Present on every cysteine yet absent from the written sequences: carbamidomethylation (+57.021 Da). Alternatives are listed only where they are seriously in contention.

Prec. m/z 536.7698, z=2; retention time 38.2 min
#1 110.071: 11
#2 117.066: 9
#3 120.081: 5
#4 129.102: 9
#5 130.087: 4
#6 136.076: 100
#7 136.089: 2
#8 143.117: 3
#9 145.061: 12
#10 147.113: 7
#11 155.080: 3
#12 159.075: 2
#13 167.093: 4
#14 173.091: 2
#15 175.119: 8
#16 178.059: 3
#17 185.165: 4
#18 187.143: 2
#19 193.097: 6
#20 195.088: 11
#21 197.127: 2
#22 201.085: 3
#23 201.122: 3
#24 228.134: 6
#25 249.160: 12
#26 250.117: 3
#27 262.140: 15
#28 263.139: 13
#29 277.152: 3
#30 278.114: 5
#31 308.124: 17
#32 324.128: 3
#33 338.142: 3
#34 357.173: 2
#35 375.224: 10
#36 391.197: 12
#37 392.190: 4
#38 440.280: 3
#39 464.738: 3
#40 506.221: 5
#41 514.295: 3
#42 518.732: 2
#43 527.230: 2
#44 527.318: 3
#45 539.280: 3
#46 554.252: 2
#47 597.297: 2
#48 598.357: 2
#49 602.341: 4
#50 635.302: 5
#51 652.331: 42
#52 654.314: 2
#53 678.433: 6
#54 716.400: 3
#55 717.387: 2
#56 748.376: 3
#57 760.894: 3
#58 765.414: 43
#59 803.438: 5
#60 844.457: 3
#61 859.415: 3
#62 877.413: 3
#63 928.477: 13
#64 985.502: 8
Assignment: SGYINYLDK [near certain, 99%]
Explained intensity: 67%
Cleavages seen: 7 of 8
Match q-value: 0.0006
Source protein: WD repeat-containing protein 1 (Wdr1, O88342)
Observed mass: 1071.525 Da
Termini: one end was not made by the enzyme
Residues the ladder does not order: N5-Y6
Peak identities: [(117.066, "a2"), (129.102, "y1-H2O"), (130.087, "y1-NH3"), (136.076, "immonium Y"), (145.061, "b2"), (147.113, "y1"), (228.134, "IN internal"), (249.160, "YI-CO internal"), (250.117, "NY-CO internal"), (262.140, "y2"), (277.152, "YI internal"), (278.114, "NY internal"), (308.124, "b3"), (375.224, "y3"), (391.197, "YIN internal"), (464.738, "y7++"), (635.302, "y5-NH3"), (652.331, "y5"), (765.414, "y6"), (928.477, "y7"), (985.502, "y8")]

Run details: Biological source: Mus musculus. Conditions of this sample: material: primary myoblasts; genotype: floxed control (Tnf flox); time: 2 days differentiation; extract: cytoplasmic protein fraction. Digestion protease: trypsin. The mass spectrometer used was Orbitrap Exploris 480, with HCD as the fragmentation method.